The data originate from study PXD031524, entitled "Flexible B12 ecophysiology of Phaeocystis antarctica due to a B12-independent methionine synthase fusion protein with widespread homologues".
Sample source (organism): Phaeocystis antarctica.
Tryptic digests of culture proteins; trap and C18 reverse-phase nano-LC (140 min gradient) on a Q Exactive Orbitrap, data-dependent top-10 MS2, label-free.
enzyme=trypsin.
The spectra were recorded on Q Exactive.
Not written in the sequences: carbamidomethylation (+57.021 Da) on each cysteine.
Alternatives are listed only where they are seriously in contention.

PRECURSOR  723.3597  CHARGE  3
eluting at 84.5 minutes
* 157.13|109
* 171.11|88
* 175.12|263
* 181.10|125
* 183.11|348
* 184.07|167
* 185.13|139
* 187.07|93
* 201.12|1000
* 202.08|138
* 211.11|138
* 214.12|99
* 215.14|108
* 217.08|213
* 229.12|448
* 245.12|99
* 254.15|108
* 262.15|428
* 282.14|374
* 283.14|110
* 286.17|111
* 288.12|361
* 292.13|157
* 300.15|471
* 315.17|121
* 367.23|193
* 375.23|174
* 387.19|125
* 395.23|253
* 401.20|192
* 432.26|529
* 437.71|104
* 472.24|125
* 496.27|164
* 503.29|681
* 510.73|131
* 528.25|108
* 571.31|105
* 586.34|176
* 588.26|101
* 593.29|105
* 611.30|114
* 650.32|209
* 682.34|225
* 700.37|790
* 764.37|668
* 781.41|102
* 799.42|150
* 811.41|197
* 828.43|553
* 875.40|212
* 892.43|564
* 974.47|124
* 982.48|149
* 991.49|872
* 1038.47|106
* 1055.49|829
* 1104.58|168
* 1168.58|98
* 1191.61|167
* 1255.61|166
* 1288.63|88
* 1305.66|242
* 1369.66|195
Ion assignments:
201.12 a2
991.49 y9-CH4SO
1055.49 y9
503.29 y5
764.37 y7
892.43 y8
828.43 y8-CH4SO
432.26 y4
300.15 b3
229.12 b2
262.15 y2
282.14 b3-H2O
288.12 int TDA
175.12 y1
395.23 b4-H2O
1305.66 y12-CH4SO
682.34 b7-H2O
217.08 int TD
875.40 y8-NH3
650.32 y6
1369.66 y12
401.20 int ALTD
375.23 y3
1104.58 y10-CH4SO
184.07 int NS-H2O
1191.61 y11-CH4SO
1255.61 y11
496.27 b5-H2O
292.13 int YQ
799.42 b8
982.48 b10-H2O
185.13 int AL
202.08 int NS
211.11 b2-H2O
387.19 int TDAV
315.17 int NSL
611.30 b6-H2O
286.17 int ALT
157.13 int AL-CO
528.25 y9²⁺
215.14 int LT
1038.47 y9-NH3
437.71 y8-H2O²⁺
781.41 b8-H2O
245.12 y2-NH3
214.12 int VN
1168.58 y10
187.07 int DA
171.11 int VA
Peptide matches:
* EVALTDAVNSLYQNM(ox)AGLSR [high]
Error: -0.3 ppm
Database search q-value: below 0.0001
Taxon: Phaeocystis antarctica
Observed mass: 2167.057 Da
Stretches of unproven order: E1-V2, L4-V8